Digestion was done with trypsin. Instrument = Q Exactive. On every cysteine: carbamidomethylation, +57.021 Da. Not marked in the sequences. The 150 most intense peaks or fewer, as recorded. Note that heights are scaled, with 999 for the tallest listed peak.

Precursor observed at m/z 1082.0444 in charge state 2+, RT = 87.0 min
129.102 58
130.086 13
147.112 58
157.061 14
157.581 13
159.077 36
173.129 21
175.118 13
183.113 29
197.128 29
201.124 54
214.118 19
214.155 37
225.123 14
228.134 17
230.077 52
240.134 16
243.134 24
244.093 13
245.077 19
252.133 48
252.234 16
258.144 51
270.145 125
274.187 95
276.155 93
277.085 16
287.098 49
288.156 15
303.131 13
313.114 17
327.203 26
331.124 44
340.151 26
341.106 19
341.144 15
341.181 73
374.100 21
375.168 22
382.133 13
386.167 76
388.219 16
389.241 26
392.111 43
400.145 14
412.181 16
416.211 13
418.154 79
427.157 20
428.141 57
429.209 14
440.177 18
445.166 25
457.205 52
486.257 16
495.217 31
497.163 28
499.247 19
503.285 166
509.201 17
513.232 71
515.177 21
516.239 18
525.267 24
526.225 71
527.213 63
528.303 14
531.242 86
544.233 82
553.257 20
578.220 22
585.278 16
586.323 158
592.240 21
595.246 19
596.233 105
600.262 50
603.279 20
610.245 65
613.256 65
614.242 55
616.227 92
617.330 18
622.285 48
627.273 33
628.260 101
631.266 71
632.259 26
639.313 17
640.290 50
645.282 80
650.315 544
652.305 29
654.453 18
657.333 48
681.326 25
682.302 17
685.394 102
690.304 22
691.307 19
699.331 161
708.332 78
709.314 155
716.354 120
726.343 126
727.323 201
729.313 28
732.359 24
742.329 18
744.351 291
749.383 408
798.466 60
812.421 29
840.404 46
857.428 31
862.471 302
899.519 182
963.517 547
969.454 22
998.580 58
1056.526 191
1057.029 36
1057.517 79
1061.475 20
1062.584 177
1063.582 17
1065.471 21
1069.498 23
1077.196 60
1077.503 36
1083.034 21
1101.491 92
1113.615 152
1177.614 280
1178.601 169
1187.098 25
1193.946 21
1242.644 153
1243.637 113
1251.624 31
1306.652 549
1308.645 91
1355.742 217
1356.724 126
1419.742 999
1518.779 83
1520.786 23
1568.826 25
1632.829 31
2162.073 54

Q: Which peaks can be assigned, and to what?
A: 147.112 is y1 +K, 276.155 is y2 +E, 389.241 is y3 +L, 503.285 is y4 +N, 650.315 is y5 +M[Oxidation], 749.383 is y6 +V, 862.471 is y7 +L, 963.517 is y8 +T, 1062.584 is y9 +V, 1177.614 is y10 +D, 1306.652 is y11 +E, 1419.742 is y12 +L, 1632.829 is y14 +NV, 201.124 is b2 +LS, 288.156 is b3 +S, 416.211 is b5 +AG, 531.242 is b6 +D, 645.282 is b7 +N, 744.351 is b8 +V, 857.428 is b9 +L, 1101.491 is b11 +ED, 129.102 is y1-H2O, 130.086 is y1-NH3, 258.144 is y2-H2O, 486.257 is y4-NH3, 732.359 is y6-NH3, 798.466 is y7-CH4SO, 899.519 is y8-CH4SO, 998.580 is y9-CH4SO, 1113.615 is y10-CH4SO, 1355.742 is y12-CH4SO, 183.113 is b2-H2O, 270.145 is b3-H2O, 341.181 is b4-H2O, 513.232 is b6-H2O, 627.273 is b7-H2O, 628.260 is b7-NH3, 726.343 is b8-H2O, 727.323 is b8-NH3, 840.404 is b9-NH3, 969.454 is b10-NH3, 173.129 is a2, 388.219 is a5, 716.354 is a8, 159.077 is internal SA, 214.118 is internal NV, 225.123 is internal LE-H2O, 228.134 is internal NL, 230.077 is internal DN, 243.134 is internal LE, 244.093 is internal AGD, 245.077 is internal ED, 287.098 is internal GDN, 303.131 is internal SSAG, 327.203 is internal NVL, 331.124 is internal SAGD, 375.168 is internal M[Oxidation]NL, 386.167 is internal GDNV, 1063.582 is y9 M+1

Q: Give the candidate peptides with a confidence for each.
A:
- LSSAGDNVLEDVTLVM[Oxidation]NLEK	99%